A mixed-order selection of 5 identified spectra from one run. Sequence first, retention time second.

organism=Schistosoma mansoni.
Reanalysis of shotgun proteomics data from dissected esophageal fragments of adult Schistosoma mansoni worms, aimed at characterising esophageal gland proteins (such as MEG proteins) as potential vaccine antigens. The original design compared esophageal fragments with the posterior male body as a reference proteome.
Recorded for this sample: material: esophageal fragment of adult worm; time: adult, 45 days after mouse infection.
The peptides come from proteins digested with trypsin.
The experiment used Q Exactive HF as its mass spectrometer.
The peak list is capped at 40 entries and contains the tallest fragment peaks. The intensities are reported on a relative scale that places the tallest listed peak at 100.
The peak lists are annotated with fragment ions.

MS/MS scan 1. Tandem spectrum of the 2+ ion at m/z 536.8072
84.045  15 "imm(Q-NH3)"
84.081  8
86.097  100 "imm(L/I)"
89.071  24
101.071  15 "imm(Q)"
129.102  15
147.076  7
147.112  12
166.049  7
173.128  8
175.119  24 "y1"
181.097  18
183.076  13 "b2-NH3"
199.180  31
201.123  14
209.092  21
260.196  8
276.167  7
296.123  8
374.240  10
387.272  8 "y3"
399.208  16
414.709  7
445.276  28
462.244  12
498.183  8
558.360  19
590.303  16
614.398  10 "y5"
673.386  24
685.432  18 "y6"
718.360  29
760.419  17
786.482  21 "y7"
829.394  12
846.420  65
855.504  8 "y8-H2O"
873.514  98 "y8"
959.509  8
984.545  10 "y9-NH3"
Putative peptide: AQSTANLIVR
Chance of being right: 0.99
Alternative assignments: -
Further peaks fit a co-eluting peptide: EPSSDIANLK, charge 2, m/z 537.27; its peaks: y1 147.112, y2 260.196, y3 374.240, y4 445.276, y5 558.360, y6 673.386, y7 760.419
tR = 34.1 min

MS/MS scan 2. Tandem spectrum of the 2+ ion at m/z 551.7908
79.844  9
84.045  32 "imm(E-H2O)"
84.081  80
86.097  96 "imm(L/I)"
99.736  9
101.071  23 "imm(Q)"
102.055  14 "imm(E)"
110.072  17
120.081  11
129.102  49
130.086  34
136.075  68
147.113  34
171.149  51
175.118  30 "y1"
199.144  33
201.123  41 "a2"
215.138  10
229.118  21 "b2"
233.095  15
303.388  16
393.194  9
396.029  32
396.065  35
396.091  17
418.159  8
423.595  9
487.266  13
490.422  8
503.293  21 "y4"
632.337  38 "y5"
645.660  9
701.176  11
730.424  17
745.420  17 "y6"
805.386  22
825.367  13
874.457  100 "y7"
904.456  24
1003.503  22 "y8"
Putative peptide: VEELESQLR
Chance of being right: 0.99
Alternative assignments: -
tR = 36.1 min

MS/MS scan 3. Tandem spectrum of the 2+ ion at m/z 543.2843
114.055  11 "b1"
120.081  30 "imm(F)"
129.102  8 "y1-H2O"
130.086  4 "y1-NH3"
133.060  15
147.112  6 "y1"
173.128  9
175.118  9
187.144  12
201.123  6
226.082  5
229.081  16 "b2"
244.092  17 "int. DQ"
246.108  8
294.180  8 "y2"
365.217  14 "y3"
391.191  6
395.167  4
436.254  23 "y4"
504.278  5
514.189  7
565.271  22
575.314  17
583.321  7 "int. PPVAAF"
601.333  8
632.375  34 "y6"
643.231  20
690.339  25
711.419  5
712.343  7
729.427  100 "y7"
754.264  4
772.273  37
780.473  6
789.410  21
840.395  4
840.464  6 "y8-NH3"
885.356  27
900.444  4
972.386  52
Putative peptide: [Acetyl]-ADQPPVAAFK
Chance of being right: 0.99
Alternative assignments: -
Further peaks fit a co-eluting peptide: HAADLGFQVDALSER, charge 3, m/z 543.61; its peaks: y1 175.118, y3 391.191, b4 395.167, y4 504.278, b6 565.271, y5 575.314, y6 690.339, b7 712.343, y7 789.410, b8 840.395
tR = 53.4 min

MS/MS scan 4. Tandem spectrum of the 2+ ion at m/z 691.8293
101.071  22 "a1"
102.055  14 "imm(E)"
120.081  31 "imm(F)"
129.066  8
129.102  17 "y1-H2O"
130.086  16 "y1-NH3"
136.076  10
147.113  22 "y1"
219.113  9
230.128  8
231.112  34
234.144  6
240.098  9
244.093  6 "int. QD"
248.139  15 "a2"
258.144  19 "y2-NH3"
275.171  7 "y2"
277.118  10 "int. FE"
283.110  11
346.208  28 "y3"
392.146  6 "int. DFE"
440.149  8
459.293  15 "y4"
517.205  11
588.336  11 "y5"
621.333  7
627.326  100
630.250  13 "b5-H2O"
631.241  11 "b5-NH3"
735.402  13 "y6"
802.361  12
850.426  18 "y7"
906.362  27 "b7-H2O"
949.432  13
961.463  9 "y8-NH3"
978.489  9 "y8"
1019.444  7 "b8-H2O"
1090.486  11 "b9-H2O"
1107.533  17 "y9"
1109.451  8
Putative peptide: QFEQDFEIAQK
Chance of being right: 0.99
Alternative assignments: -
tR = 47.7 min

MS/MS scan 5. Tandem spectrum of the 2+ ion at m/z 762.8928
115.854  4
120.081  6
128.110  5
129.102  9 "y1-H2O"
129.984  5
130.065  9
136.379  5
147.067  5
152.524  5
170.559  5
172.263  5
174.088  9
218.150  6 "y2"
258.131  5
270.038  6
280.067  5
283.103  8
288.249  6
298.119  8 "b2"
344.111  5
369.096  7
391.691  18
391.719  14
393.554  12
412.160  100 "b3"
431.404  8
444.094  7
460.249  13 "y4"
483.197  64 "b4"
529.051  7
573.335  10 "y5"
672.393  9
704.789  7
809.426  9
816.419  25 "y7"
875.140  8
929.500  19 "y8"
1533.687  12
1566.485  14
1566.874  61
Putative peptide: [Gln->pyro-Glu]-QWNALLNEINQAK
Chance of being right: 0.99
Alternative assignments: -
tR = 83.9 min